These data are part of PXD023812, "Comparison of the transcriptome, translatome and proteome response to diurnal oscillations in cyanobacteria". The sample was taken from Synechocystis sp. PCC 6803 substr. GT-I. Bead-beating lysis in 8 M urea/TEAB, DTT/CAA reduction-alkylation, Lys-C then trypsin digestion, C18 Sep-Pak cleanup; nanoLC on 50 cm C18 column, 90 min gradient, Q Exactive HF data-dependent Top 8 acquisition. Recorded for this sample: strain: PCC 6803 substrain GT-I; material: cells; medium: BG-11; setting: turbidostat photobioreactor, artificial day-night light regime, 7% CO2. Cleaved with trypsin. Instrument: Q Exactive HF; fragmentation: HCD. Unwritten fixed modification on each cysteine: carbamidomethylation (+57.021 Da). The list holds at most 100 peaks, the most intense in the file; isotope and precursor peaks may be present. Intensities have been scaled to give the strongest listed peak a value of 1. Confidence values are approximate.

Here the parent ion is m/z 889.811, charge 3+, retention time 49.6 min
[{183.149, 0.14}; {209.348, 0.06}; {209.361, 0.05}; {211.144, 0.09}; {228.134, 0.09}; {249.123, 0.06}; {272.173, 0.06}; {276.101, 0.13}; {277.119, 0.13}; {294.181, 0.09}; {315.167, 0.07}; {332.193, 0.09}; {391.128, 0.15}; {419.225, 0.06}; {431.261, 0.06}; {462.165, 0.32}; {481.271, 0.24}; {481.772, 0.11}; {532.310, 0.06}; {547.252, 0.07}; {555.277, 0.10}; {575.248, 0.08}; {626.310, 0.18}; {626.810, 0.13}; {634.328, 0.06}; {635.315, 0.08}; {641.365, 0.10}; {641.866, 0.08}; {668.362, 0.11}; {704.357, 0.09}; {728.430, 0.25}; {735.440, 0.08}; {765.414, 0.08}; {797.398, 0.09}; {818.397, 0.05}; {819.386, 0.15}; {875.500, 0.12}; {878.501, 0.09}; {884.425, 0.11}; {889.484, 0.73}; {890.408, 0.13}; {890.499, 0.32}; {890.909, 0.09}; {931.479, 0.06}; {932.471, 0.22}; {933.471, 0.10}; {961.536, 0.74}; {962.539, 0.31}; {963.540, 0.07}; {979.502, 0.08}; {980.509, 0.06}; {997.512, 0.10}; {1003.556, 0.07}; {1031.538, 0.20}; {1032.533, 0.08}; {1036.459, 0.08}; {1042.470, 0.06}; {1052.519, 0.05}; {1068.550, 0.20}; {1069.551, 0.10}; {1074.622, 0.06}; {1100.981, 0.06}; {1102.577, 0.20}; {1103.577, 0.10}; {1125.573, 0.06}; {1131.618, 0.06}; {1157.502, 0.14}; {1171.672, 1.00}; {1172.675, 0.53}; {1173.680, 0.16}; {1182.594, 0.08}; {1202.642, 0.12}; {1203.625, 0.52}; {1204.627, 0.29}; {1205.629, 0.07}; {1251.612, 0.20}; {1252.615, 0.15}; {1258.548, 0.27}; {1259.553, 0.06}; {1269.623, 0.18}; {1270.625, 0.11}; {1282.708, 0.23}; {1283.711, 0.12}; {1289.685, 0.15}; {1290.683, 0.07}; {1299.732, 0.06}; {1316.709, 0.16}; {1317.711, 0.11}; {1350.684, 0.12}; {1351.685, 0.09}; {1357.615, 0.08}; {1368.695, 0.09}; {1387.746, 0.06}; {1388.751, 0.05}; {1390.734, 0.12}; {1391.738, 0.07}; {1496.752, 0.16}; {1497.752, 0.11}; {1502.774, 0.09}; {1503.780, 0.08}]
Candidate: IANPHTYSLAGGSVQPLPESQLIFK [99%]
PTMs: none; Theoretical neutral mass: 2666.4068 Da; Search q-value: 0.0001; Protein match: Slr0806 protein (slr0806, P74033); Position in protein: 399-423; Protein's organism: Synechocystis sp.; Order not shown by the fragments: I1-T6, P18-E19, S20-I23, F24-K25
Peaks accounted for:
- 183.149: int. PL-CO
- 211.144: int. PL
- 228.134: int. VQ
- 294.181: y2
- 315.167: int. SVQ
- 481.271: y8^2+
- 481.772: y8^2+ isotope
- 555.277: int. PESQL
- 626.310: b13-H2O^2+
- 626.810: b13-H2O^2+ isotope
- 634.328: b6
- 635.315: b13^2+
- 641.365: y11-H2O^2+
- 641.866: y11-H2O^2+ isotope
- 668.362: int. PESQLI
- 735.440: y6
- 797.398: b7
- 884.425: b8
- 961.536: y8
- 962.539: y8 isotope
- 963.540: y8 2nd isotope
- 979.502: b9-H2O
- 980.509: b9-H2O isotope
- 997.512: b9
- 1068.550: b10
- 1069.551: b10 isotope
- 1074.622: y9
- 1125.573: b11
- 1171.672: y10
- 1172.675: y10 isotope
- 1173.680: y10 2nd isotope
- 1182.594: b12
- 1251.612: b13-H2O
- 1252.615: b13-H2O isotope
- 1269.623: b13
- 1270.625: b13 isotope
- 1282.708: y11-NH3
- 1283.711: y11-NH3 isotope
- 1299.732: y11
- 1350.684: b14-H2O
- 1351.685: b14-H2O isotope
- 1368.695: b14
- 1496.752: b15
- 1497.752: b15 isotope